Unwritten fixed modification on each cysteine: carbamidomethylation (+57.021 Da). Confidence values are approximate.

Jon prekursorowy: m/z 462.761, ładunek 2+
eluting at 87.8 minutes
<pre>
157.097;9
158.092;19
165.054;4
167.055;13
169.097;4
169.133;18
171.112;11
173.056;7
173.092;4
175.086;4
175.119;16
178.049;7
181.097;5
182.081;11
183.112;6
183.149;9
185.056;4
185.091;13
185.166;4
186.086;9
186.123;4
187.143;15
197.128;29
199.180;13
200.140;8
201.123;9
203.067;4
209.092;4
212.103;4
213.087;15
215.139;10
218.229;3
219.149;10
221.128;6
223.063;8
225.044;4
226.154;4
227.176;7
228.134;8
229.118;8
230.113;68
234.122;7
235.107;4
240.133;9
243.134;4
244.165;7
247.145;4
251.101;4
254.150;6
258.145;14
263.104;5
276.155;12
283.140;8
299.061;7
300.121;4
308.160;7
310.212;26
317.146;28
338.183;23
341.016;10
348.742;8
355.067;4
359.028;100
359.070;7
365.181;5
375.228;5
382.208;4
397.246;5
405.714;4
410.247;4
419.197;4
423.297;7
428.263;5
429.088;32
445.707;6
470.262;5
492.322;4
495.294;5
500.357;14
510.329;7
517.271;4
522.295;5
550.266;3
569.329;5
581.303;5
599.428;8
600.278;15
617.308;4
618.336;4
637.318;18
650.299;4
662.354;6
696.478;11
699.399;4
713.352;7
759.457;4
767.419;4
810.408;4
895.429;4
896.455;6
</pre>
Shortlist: {"NAPVLLSPN": 0.99}
Modifications: none
Elemental formula: C41H69N11O13
Matched intensity: 17%
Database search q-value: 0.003
From protein: 4-hydroxy-tetrahydrodipicolinate reductase (dapB, O67061)
Protein positions: 118-126
Organism: Aquifex aeolicus
Residues whose order the peaks leave open: N1-A2, P8-N9
Peak labels: 230.113 is y2, 317.146 is y3, 158.092 is a2, 213.087 is y2-NH3, 186.086 is b2, 283.140 is b3, 495.294 is b5, 365.181 is b4-NH3, 382.208 is b4, 212.103 is y2-H2O, 300.121 is y3-NH3

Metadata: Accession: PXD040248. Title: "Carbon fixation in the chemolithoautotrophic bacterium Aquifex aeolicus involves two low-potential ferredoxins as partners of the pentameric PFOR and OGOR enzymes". Origin (species): Aquifex aeolicus. Recorded for this sample: strain: VF5; material: cells; medium: SME mineral medium with thiosulfate under H2/CO2; time: late exponential phase; extract: total protein extract (5% SDS), S-Trap digestion. Enzyme: trypsin. Spectra were acquired by HCD fragmentation; the instrument was Q Exactive.